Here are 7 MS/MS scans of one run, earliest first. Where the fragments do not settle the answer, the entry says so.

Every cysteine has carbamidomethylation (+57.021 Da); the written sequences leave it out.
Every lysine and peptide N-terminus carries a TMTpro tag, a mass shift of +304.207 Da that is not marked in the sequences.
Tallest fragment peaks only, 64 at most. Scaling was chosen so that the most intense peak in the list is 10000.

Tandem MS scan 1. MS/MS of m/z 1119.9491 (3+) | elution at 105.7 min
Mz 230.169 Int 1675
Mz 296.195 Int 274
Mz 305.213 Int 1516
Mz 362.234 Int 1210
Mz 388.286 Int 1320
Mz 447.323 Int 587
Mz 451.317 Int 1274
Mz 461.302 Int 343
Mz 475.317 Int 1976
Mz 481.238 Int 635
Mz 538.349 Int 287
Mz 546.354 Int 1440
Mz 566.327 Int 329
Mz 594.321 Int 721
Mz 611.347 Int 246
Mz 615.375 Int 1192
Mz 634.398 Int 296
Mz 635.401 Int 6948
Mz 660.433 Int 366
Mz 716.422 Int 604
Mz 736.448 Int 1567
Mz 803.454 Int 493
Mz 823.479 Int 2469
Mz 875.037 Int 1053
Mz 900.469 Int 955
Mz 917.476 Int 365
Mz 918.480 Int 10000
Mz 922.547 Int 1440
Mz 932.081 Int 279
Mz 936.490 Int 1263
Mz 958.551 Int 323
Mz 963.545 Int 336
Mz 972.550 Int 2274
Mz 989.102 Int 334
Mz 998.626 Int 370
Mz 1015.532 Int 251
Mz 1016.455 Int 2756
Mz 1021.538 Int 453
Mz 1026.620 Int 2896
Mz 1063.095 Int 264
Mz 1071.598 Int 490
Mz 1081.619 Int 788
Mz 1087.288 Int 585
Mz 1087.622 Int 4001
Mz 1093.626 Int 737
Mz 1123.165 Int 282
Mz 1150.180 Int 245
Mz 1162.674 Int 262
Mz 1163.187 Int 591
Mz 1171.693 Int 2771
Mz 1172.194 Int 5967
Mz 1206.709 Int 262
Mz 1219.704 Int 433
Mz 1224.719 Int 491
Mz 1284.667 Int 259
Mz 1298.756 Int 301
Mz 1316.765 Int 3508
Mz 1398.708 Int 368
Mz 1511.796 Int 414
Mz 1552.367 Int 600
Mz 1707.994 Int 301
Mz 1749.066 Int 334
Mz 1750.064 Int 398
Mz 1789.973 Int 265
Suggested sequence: GIAS(+79.97)TSDPPTANIKPTPVVSTPSK (confidence 60%); GIASTS(+79.97)DPPTANIKPTPVVSTPSK (confidence 25%); GIAST(+79.97)SDPPTANIKPTPVVSTPSK (confidence 15%)
These differ only in where the modification sits.
Peak labels (first sequence):
296.195	int(PVV)
305.213	intact tag
362.234	b1
447.323	a2
451.317	y1
475.317	b2
481.238	int(PPTAN)
538.349	y2
546.354	b3
594.321	int(PPTANI)
615.375	b4-H3PO4
635.401	y3
660.433	int(NIK)
716.422	b5-H3PO4
736.448	y4
803.454	b6-H3PO4
823.479	y5
875.037	y11 2+
918.480	b7-H3PO4
922.547	y6
972.550	b14-H3PO4 2+
1015.532	b8-H3PO4
1016.455	b7
1021.538	b14 2+
1071.598	b16-H3PO4 2+
1087.288	parent-H3PO4 3+
1123.165	y16 2+
1163.187	y17-NH3 2+
1171.693	y17 2+
1172.194	y17 2+ iso1
1219.704	y9
1284.667	b11-H3PO4
1298.756	y10-H2O
1316.765	y10
1398.708	b12-H3PO4
1511.796	b13-H3PO4
1749.066	y11
1750.064	y11 iso1

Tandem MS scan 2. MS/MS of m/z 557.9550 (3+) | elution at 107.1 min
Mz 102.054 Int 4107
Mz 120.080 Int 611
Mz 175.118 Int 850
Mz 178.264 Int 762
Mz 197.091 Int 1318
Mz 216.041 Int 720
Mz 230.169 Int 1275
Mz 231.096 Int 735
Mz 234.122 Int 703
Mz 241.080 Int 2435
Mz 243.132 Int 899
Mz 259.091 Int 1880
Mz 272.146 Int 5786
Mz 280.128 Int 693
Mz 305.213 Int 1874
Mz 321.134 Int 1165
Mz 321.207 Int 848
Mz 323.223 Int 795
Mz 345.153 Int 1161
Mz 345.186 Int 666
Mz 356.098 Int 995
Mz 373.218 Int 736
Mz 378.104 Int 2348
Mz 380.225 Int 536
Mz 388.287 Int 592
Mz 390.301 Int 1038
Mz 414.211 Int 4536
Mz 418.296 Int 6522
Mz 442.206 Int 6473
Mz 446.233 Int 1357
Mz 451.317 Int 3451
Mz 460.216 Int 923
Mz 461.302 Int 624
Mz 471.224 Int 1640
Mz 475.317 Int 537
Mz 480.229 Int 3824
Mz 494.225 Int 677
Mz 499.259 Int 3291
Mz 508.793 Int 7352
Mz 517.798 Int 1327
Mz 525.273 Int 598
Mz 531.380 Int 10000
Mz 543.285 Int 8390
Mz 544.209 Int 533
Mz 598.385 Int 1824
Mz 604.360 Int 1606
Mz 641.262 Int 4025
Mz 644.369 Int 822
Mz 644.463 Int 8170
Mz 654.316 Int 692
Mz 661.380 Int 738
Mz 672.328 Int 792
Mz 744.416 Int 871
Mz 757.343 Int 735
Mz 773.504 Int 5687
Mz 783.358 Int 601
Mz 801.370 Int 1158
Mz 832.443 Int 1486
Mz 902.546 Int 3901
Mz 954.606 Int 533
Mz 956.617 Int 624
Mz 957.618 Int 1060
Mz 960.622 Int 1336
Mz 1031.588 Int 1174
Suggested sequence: LLLEEEPTTS(+79.97)R (confidence 80%); LLLEEEPTT(+79.97)SR (confidence 10%); LLLEEEPT(+79.97)TSR (confidence 10%)
These differ only in where the modification sits.
Peak labels (first sequence):
102.054	E immonium
175.118	y1
231.096	int(EE-CO)
241.080	int(EE-H2O)
243.132	int(LE)
259.091	int(EE)
272.146	y5-H3PO4 2+
305.213	intact tag
321.134	y5 2+
345.186	y3-H3PO4
390.301	a1
418.296	b1
446.233	y4-H3PO4
531.380	b2
543.285	y5-H3PO4
544.209	y4
641.262	y5
644.463	b3
672.328	y6-H3PO4
773.504	b4
801.370	y7-H3PO4
902.546	b5
1031.588	b6

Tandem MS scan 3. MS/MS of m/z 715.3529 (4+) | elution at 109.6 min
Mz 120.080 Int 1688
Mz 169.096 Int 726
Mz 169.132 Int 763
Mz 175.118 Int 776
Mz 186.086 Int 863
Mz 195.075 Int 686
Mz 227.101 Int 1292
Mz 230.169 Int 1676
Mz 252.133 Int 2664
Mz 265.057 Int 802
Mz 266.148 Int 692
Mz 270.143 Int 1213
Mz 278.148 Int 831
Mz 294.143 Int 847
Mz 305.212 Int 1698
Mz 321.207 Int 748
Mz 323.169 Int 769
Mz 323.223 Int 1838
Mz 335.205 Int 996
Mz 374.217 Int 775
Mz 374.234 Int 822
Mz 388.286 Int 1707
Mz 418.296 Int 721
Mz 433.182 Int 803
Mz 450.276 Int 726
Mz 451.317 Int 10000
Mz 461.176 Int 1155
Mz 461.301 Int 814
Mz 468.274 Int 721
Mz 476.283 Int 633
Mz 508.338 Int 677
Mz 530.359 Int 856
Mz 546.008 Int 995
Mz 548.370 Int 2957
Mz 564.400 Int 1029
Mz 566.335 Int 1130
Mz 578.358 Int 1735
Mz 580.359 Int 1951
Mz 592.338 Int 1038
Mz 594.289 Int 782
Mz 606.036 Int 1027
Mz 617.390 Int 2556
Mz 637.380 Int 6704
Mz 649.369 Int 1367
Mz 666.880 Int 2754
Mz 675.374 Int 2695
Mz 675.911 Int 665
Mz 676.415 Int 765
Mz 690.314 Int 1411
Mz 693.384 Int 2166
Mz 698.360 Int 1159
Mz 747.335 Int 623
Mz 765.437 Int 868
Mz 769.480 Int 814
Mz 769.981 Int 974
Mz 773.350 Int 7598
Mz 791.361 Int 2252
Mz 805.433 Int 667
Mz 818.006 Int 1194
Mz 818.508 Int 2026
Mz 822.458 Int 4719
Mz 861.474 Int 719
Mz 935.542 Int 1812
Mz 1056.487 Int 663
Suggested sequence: S(+79.97)AFTPATATGSSPS(+79.97)PVLGQGEK (confidence 80%); S(+79.97)AFTPATATGSS(+79.97)PSPVLGQGEK (confidence 10%)
These differ only in where the modification sits.
Peak labels (first sequence):
120.080	F immonium
169.096	int(PA)
186.086	int(GQ)
252.133	int(TPA-H2O)
265.057	int(PS(+79.97))
270.143	int(TPA)
305.212	intact tag
374.217	y4-H2O 2+
451.317	y1
461.176	int(PS(+79.97)PV)
468.274	y6 2+
566.335	y8 2+
580.359	y2
592.338	b3-H3PO4
637.380	y3
649.369	y10-H3PO4 2+
690.314	b3
693.384	b4-H3PO4
698.360	y10 2+
765.437	y4
773.350	b4-H2O
791.361	b4
805.433	y5-NH3
822.458	y5
861.474	b6-H3PO4
935.542	y6

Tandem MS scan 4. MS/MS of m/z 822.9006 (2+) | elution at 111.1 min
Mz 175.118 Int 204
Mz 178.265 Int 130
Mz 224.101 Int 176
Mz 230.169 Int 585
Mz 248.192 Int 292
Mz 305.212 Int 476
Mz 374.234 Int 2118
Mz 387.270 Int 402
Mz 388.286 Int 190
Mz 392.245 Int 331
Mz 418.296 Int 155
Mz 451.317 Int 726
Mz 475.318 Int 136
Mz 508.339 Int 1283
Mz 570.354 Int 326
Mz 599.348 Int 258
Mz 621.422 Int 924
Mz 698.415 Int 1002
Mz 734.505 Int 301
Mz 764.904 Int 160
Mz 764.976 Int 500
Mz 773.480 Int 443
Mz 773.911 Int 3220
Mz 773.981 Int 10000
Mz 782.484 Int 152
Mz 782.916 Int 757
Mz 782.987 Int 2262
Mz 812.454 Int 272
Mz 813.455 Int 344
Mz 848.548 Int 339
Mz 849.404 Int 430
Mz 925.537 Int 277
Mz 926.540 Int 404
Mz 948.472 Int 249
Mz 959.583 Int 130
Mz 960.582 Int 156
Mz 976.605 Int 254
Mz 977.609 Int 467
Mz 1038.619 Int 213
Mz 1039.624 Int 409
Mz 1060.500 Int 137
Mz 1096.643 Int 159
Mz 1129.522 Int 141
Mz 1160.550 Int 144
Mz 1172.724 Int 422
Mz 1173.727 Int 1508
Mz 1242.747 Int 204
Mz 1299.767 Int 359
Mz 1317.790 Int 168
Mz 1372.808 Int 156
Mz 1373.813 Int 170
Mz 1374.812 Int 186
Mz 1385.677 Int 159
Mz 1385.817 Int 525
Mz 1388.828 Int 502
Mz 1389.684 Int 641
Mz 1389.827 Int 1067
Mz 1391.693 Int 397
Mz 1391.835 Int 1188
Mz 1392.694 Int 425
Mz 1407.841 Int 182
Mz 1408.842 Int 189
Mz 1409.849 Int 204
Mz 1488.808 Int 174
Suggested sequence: IS(+79.97)CSDVPDLVR (confidence 75%); ISCS(+79.97)DVPDLVR (confidence 20%)
These differ only in where the modification sits.
Peak labels (first sequence):
175.118	y1
305.212	intact tag
387.270	y3
418.296	b1
599.348	y5
698.415	y6
773.911	parent-H3PO4 2+
849.404	b5-H3PO4
948.472	b6-H3PO4
1060.500	y9
1129.522	y10-H3PO4
1160.550	b8-H3PO4

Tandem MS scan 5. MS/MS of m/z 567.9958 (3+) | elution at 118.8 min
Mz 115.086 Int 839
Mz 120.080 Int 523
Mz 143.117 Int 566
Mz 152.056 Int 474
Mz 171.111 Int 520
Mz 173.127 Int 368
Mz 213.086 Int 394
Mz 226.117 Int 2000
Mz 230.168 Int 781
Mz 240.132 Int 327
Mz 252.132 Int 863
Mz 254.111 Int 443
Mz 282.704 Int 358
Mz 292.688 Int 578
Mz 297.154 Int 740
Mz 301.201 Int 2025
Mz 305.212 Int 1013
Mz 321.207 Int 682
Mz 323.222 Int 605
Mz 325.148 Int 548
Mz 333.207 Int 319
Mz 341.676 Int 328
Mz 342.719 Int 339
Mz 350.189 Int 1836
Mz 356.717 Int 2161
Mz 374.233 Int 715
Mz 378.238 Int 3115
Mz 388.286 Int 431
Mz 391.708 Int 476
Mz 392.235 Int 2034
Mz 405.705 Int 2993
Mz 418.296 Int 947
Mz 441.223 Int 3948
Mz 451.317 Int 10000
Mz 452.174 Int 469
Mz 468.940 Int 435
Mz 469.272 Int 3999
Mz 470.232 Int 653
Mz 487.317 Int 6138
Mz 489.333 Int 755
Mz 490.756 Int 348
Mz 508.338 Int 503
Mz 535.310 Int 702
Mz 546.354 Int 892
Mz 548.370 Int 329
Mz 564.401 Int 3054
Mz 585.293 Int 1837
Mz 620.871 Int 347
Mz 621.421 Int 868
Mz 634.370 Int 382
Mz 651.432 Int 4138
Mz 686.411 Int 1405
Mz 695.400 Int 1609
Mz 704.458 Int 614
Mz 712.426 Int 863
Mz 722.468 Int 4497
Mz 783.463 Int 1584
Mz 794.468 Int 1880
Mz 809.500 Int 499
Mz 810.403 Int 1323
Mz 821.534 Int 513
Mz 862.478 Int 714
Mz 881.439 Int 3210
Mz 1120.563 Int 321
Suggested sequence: S(+79.97)IPQAVASLK (confidence 98%)
Modifications: phosphorylation on S1; Precursor mass error: -4.0 ppm
Peak labels:
143.117	int(AV-CO)
171.111	int(AV)
226.117	int(PQ)
282.704	y2 2+
297.154	int(PQA)
305.212	intact tag
451.317	y1
487.317	b2-H3PO4
564.401	y2
585.293	b2
651.432	y3
704.458	y4-H2O
712.426	b4-H3PO4
722.468	y4
783.463	b5-H3PO4
810.403	b4
821.534	y5
881.439	b5
1120.563	b8-H2O

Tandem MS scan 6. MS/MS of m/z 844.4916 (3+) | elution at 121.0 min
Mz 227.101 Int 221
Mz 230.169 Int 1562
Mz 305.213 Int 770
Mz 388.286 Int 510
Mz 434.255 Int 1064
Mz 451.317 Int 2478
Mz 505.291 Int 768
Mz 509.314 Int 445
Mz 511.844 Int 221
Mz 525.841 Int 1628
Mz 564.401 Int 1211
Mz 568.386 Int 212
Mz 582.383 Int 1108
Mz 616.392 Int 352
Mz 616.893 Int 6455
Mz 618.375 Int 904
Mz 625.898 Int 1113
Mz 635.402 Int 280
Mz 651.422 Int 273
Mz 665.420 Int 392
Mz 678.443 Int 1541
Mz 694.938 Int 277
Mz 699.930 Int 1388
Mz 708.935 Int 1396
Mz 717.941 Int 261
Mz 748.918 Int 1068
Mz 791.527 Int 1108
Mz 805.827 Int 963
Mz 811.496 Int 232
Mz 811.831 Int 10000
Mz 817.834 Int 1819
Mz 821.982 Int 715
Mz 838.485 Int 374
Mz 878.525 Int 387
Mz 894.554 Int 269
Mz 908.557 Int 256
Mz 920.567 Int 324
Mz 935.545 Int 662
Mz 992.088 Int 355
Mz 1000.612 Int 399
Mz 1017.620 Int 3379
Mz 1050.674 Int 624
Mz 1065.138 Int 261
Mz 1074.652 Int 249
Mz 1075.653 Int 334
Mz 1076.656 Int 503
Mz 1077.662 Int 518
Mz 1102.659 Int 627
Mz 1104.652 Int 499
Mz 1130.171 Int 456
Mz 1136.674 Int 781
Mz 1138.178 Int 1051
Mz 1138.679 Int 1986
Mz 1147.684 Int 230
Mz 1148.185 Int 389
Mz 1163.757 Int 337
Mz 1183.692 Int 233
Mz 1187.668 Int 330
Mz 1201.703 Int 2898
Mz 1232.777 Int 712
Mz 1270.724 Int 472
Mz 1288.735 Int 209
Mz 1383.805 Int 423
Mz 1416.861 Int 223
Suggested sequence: EALKIS(+79.97)PSPELNLK (confidence 99%)
Modifications: phosphorylation on S6; Precursor mass error: -2.5 ppm
Peak labels:
227.101	int(PE)
305.213	intact tag
434.255	b1
451.317	y1
505.291	b2
509.314	y6 2+
525.841	b4 2+
564.401	y2
582.383	b5 2+
616.893	b6-H3PO4 2+
618.375	b3
665.420	b7-H3PO4 2+
678.443	y3
708.935	b8-H3PO4 2+
748.918	b8-H2O 2+
791.527	y4
811.831	parent-H3PO4 3+
821.982	b10-H3PO4 2+
838.485	parent-H2O 3+
878.525	b11-H3PO4 2+
908.557	y11-H3PO4 2+
920.567	y5
935.545	b12-H3PO4 2+
992.088	b13-H3PO4 2+
1017.620	y6
1050.674	b4
1104.652	y7
1163.757	b5
1183.692	y8-H2O
1201.703	y8
1232.777	b6-H3PO4
1270.724	y9-H3PO4
1383.805	y10-H3PO4
1416.861	b8-H3PO4

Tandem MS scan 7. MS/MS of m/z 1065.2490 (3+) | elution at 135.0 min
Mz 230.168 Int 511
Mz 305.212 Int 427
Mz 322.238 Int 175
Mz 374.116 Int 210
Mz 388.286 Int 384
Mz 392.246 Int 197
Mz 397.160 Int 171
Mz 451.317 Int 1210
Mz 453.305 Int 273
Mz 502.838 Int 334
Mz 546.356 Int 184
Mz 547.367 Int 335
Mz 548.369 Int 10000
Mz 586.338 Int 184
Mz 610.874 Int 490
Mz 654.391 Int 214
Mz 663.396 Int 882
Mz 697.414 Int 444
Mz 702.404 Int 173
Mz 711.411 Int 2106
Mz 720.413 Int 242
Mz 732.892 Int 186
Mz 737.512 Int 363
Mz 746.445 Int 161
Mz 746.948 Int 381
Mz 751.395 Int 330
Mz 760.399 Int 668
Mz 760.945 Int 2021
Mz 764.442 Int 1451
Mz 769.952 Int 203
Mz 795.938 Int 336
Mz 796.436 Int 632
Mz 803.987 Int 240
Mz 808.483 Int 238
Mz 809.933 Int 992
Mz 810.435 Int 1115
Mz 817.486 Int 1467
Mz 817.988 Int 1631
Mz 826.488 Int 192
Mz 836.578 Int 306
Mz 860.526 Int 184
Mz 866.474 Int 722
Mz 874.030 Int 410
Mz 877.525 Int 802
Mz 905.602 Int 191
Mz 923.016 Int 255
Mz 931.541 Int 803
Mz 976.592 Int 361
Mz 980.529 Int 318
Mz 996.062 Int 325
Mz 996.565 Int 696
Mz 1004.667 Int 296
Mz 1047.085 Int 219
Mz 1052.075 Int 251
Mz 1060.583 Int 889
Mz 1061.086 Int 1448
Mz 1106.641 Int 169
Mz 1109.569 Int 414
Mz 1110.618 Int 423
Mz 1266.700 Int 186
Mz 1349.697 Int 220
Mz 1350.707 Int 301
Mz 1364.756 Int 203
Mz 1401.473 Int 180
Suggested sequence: KVS(+79.97)VSESNVLLDEEVLTDPK (confidence 98%)
Modifications: phosphorylation on S3; Precursor mass error: -3.1 ppm
Peak labels:
305.212	intact tag
374.116	int(DEE)
451.317	y1
453.305	b3-H3PO4 2+
502.838	b4-H3PO4 2+
546.356	b5-H3PO4 2+
548.369	y2
586.338	b5-H2O 2+
610.874	b6-H3PO4 2+
654.391	b7-H3PO4 2+
663.396	y3
711.411	b8-H3PO4 2+
737.512	b1
751.395	b8-H2O 2+
760.399	b8 2+
760.945	b9-H3PO4 2+
764.442	y4
809.933	b9 2+
810.435	b9 2+ iso1
817.486	b10-H3PO4 2+
817.988	b10-H3PO4 2+ iso1
836.578	b2
866.474	b10 2+
874.030	b11-H3PO4 2+
877.525	y5
905.602	b3-H3PO4
923.016	b11 2+
931.541	b12-H3PO4 2+
976.592	y6
980.529	b12 2+
996.062	b13-H3PO4 2+
996.565	b13-H3PO4 2+ iso1
1004.667	b4-H3PO4
1060.583	b14-H3PO4 2+
1061.086	b14-H3PO4 2+ iso1
1109.569	b14 2+
1349.697	y9
1350.707	y9 iso1

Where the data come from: TMT-labelled peptides enriched for phosphopeptides (pS/pT/pY), fractionated, analysed by LC-MS with a 180 min gradient. The sample: fraction: 6. Proteins were digested with trypsin. Fragmentation method: HCD.